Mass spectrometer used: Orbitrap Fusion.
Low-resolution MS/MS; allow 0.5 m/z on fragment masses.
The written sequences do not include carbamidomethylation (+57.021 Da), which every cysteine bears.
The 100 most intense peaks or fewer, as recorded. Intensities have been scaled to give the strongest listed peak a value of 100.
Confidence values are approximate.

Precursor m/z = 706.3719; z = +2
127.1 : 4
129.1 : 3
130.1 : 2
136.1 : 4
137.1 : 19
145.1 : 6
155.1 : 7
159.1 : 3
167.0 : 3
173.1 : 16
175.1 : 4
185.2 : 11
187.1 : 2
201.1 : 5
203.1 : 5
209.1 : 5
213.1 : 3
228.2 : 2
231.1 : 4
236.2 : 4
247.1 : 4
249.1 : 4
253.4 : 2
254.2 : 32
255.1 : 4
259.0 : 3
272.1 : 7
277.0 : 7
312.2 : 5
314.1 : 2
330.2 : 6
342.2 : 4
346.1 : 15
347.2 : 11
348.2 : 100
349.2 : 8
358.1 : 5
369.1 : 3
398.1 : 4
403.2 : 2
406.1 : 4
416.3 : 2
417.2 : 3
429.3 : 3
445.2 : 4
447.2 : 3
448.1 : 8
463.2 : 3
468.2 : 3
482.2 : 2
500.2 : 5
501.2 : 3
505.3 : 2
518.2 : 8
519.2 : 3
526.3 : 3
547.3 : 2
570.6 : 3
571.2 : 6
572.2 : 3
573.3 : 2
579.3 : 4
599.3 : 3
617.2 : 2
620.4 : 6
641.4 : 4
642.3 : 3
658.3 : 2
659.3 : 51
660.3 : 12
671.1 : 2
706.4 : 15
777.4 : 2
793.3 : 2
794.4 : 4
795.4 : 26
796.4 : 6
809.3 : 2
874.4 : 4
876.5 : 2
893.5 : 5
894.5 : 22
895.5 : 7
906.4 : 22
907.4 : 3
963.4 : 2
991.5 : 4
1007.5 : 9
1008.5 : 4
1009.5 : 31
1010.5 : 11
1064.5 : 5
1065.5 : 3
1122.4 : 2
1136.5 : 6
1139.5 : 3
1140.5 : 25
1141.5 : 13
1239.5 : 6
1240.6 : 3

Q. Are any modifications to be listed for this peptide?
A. Yep: a heavy SILAC label on K7 and a heavy SILAC label on R12.

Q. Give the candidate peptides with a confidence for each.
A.
* ATVMDVK[Label:13C(6)15N(2)]PVDYR[Label:13C(6)15N(4)] - 0.99

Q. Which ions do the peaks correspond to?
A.
136.1 Imm-Y
145.1 a2
155.1 b2-H2O
173.1 b2
185.2 y1
254.2 b3-H2O
272.1 b3
330.2 y2-H2O
348.2 y2
403.2 b4
445.2 y3-H2O
463.2 y3
500.2 b5-H2O
518.2 b5
519.2 b5 isotope
599.3 b6-H2O
617.2 b6
641.4 y5-H2O
659.3 y5
660.3 y5 isotope
777.4 y6-H2O
795.4 y6
796.4 y6 isotope
876.5 y7-H2O
894.5 y7
895.5 y7 isotope
991.5 y8-H2O
1009.5 y8
1010.5 y8 isotope
1064.5 b10
1065.5 b10 isotope
1140.5 y9
1141.5 y9 isotope
1239.5 y10
1240.6 y10 isotope